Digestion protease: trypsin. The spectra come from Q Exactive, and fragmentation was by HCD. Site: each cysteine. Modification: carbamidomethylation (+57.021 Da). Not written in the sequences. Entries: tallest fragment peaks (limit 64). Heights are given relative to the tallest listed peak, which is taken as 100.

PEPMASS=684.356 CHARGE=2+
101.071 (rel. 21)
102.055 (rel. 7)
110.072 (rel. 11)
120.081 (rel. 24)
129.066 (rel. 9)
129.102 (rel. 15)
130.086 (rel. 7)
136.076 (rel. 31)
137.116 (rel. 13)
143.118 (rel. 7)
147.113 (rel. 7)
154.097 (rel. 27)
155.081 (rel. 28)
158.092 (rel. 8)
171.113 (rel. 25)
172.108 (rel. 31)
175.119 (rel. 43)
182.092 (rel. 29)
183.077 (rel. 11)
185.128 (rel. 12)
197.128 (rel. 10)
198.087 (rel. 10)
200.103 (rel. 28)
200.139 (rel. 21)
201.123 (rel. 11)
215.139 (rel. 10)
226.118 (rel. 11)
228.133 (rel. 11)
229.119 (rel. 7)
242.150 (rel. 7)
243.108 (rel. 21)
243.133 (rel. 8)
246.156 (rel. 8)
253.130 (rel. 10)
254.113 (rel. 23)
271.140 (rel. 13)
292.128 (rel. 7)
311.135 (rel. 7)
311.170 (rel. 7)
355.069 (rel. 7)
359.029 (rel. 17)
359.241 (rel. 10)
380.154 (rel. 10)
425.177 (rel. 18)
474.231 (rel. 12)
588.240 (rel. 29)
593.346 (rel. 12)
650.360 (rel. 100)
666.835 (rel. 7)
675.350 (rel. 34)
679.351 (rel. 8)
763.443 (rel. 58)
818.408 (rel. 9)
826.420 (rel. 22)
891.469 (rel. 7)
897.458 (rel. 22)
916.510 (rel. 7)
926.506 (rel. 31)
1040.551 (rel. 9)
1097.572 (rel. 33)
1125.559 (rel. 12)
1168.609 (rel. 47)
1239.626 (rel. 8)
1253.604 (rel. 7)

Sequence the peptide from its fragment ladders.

Since the precursor at m/z 684.356 has charge 2+, its neutral mass is 1366.697 Da.

In the y series, reading runs from the C-terminus and begins at water plus a proton (19.018):
y1 175.119: +156.101 = R
y2 246.156: +71.037 = A
y3 359.241: +113.085 = L/I
y 650.360: +291.119 = a gap consistent with Q + Y
y 763.443: +113.083 = L/I
y 926.506: +163.063 = Y
y 1040.551: +114.045 = N
y 1097.572: +57.021 = G
y 1168.609: +71.037 = A
Last y ion to MH+: 199.10 = a gap consistent with A + Q

The b ladder begins at 1.007 (a proton) and is read from the N-terminus:
b2 200.103: +199.096 = a gap consistent with A + Q
b3 271.140: +71.037 = A

So far the sequence reads [199.096 Da]AGNYL[291.119 Da]LAR, with masses in place of the unread parts. I and L are not distinguished.

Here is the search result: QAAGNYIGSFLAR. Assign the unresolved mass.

QA weighs 199.096, for the gap of 199.096.
GSF weighs 291.122, for the gap of 291.119.
Total: 1366.699 Da calculated, 1366.697 Da from the precursor.

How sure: secure, 99%
Peak labels:
101.071 a1
120.081 Imm-F
129.066 int. AG
136.076 Imm-Y
143.118 int. IG-CO
158.092 y1-NH3
171.113 int. IG
172.108 a2
175.119 y1
182.092 b2-H2O
183.077 b2-NH3
185.128 int. LA
200.103 b2
243.108 int. AGN
246.156 y2
253.130 b3-H2O
254.113 b3-NH3
271.140 b3
292.128 int. GSF
311.135 b4-NH3
359.241 y3
425.177 b5-NH3
588.240 b6-NH3
650.360 y6
675.350 p-H2O 2+
763.443 y7
926.506 y8
1040.551 y9
1097.572 y10
1168.609 y11